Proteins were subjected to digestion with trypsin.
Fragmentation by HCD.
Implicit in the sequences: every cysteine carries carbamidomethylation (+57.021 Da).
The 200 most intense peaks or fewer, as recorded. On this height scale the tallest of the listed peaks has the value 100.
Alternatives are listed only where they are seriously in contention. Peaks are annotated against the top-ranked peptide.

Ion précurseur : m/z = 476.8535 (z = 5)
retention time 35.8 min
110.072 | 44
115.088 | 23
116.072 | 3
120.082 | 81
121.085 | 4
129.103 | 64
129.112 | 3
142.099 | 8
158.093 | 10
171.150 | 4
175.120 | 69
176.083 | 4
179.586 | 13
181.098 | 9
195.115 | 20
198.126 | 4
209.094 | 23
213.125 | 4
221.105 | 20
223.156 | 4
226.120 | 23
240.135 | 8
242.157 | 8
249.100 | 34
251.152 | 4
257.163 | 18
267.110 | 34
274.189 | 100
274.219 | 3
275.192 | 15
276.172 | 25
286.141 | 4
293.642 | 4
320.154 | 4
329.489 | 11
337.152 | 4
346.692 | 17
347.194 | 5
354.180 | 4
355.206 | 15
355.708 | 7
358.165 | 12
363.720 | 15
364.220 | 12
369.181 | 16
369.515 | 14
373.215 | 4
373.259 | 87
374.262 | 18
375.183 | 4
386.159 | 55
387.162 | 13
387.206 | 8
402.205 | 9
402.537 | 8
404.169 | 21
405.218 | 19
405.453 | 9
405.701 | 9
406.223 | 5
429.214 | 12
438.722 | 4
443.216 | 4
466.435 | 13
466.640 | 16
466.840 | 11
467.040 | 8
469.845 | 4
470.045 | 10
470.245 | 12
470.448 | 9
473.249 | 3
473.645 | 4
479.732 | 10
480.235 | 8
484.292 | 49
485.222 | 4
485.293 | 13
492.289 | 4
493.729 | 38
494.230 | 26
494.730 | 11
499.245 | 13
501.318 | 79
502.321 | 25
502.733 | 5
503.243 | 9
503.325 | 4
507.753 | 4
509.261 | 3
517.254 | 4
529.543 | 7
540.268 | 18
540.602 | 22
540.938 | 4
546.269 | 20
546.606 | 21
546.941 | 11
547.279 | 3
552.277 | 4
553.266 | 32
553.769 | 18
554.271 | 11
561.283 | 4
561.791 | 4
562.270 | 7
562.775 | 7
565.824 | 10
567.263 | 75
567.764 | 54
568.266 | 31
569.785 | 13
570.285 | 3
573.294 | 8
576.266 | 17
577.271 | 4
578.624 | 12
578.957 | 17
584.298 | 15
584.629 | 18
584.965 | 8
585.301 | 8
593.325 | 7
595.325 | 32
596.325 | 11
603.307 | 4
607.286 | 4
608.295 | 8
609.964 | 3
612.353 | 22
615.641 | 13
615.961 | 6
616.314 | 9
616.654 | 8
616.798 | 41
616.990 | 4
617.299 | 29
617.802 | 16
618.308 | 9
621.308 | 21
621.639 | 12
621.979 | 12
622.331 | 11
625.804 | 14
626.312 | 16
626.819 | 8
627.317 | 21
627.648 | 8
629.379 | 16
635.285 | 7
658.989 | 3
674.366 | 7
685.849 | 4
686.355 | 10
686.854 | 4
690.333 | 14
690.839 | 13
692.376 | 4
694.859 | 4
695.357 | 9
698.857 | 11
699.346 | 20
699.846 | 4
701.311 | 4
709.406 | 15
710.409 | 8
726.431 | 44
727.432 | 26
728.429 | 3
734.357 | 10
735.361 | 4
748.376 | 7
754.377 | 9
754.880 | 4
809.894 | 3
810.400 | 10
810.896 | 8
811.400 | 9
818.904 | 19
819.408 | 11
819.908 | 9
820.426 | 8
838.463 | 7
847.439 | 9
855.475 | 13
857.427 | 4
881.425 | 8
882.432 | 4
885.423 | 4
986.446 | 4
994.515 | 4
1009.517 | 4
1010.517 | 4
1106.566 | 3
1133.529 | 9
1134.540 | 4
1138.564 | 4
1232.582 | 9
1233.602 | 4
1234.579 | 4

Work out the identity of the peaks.
| m/z | ion |
|---|---|
| 110.072 | imm. H |
| 120.082 | imm. F |
| 121.085 | imm. F isotope |
| 158.093 | y1-NH3 |
| 175.120 | y1 |
| 198.126 | int. PQ-CO |
| 223.156 | int. HL-CO |
| 226.120 | int. PQ |
| 249.100 | b2-H2O |
| 251.152 | int. HL |
| 257.163 | y2-NH3 |
| 267.110 | b2 |
| 274.189 | y2 |
| 275.192 | y2 isotope |
| 276.172 | int. FK |
| 293.642 | b5-H2O^2 |
| 354.180 | int. PQQ |
| 355.206 | y6-NH3^2 |
| 355.708 | y6-NH3^2 isotope |
| 363.720 | y6^2 |
| 364.220 | y6^2 isotope |
| 373.259 | y3 |
| 374.262 | y3 isotope |
| 386.159 | b3-H2O |
| 387.162 | b3-H2O isotope |
| 387.206 | int. FKE-H2O |
| 404.169 | b3 |
| 405.218 | int. FKE |
| 406.223 | int. FKE isotope |
| 473.249 | precursor-H2O^5 |
| 484.292 | y4-NH3 |
| 485.293 | y4-NH3 isotope |
| 492.289 | y8^2 |
| 493.729 | b8-H2O^2 |
| 494.230 | b8-H2O^2 isotope |
| 494.730 | b8-H2O^2 2nd isotope |
| 499.245 | b4-H2O |
| 501.318 | y4 |
| 502.321 | y4 isotope |
| 502.733 | b8^2 |
| 503.325 | y4 2nd isotope |
| 509.261 | b12^3 |
| 517.254 | b4 |
| 552.277 | b13^3 |
| 565.824 | y9^2 |
| 567.263 | b9-H2O^2 |
| 567.764 | b9-H2O^2 isotope |
| 568.266 | b9-H2O^2 2nd isotope |
| 576.266 | b9^2 |
| 584.629 | b14^3 |
| 584.965 | b14^3 isotope |
| 585.301 | b14^3 2nd isotope |
| 612.353 | y5-NH3 |
| 616.798 | b10-H2O^2 |
| 617.299 | b10-H2O^2 isotope |
| 617.802 | b10-H2O^2 2nd isotope |
| 618.308 | b10-H2O^2 3rd isotope |
| 625.804 | b10^2 |
| 626.312 | b10^2 isotope |
| 626.819 | b10^2 2nd isotope |
| 627.317 | b15^3 |
| 627.648 | b15^3 isotope |
| 629.379 | y5 |
| 690.333 | b11-H2O^2 |
| 690.839 | b11-H2O^2 isotope |
| 701.311 | b6-H2O |
| 709.406 | y6-NH3 |
| 710.409 | y6-NH3 isotope |
| 726.431 | y6 |
| 727.432 | y6 isotope |
| 728.429 | y6 2nd isotope |
| 754.377 | b12-H2O^2 |
| 754.880 | b12-H2O^2 isotope |
| 818.904 | b13-H2O^2 |
| 819.408 | b13-H2O^2 isotope |
| 819.908 | b13-H2O^2 2nd isotope |
| 855.475 | y7 |
| 986.446 | b8-H2O |
| 1133.529 | b9-H2O |
| 1134.540 | b9-H2O isotope |
| 1232.582 | b10-H2O |

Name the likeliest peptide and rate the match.
EHHLSDREFVFKEPQQVVR [high]

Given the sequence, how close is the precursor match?
The m/z should be 476.8490 in theory, so the error is +9.5 ppm.